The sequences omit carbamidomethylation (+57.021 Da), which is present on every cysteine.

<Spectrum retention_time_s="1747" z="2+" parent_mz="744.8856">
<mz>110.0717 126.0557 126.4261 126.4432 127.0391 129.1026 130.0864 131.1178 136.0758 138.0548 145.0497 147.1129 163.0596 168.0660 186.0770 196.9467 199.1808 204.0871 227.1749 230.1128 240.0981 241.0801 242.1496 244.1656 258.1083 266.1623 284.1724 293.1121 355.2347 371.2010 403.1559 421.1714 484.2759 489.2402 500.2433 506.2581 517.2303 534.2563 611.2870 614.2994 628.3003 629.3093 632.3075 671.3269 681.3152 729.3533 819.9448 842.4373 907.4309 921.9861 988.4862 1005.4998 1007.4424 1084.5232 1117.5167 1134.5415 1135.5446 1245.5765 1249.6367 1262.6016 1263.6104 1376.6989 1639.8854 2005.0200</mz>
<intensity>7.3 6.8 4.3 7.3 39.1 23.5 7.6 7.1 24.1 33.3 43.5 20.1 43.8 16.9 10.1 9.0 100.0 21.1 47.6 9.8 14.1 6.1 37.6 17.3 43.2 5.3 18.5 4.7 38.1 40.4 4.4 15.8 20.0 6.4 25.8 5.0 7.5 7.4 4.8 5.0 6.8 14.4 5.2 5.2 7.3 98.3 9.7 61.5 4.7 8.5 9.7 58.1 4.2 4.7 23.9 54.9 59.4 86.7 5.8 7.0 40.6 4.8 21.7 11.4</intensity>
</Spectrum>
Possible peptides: {"ILQEYITQESHK": "99%"}
Formula: C66H105N17O22
Monoisotopic mass: 1487.7620 Da
Error: -3.6 ppm
Bond coverage: 10 of 11
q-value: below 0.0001
Protein: MHD domain-containing protein (SMACR_05058, A0A8S8ZRV0)
Location: 130-141
Organism: Sordaria macrospora
Neutral mass: 1487.757 Da
Stretches of unproven order: none
Fragment annotation:
* 199.1808 = a2
* 729.3533 = y6
* 1245.5765 = y10-NH3
* 842.4373 = y7
* 1135.5446 = y9 M+1
* 1005.4998 = y8
* 1134.5415 = y9
* 227.1749 = b2
* 258.1083 = internal-QE
* 371.2010 = y3
* 355.2347 = b3
* 242.1496 = internal-LQ
* 500.2433 = y4
* 136.0758 = imm(Y)
* 1117.5167 = y9-NH3
* 129.1026 = y1-H2O
* 147.1129 = y1
* 484.2759 = b4
* 284.1724 = y2
* 421.1714 = internal-QEY
* 240.0981 = internal-QE-H2O
* 230.1128 = internal-TQ
* 130.0864 = y1-NH3
* 534.2563 = internal-LQEY
* 110.0717 = imm(H)
* 1262.6016 = y10
* 628.3003 = y5
* 266.1623 = y2-H2O
* 506.2581 = internal-YITQ
* 293.1121 = internal-EY

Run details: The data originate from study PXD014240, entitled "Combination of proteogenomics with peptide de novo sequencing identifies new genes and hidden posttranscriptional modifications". Sample organism: Sordaria macrospora. Sample conditions: strain: R19027 (wild type); genotype: wild type; genome: PRJNA391581; material: mycelium; time: 7 days; medium: BMM liquid medium; method: trypsin digestion, pH 8. The proteins underwent trypsin digestion.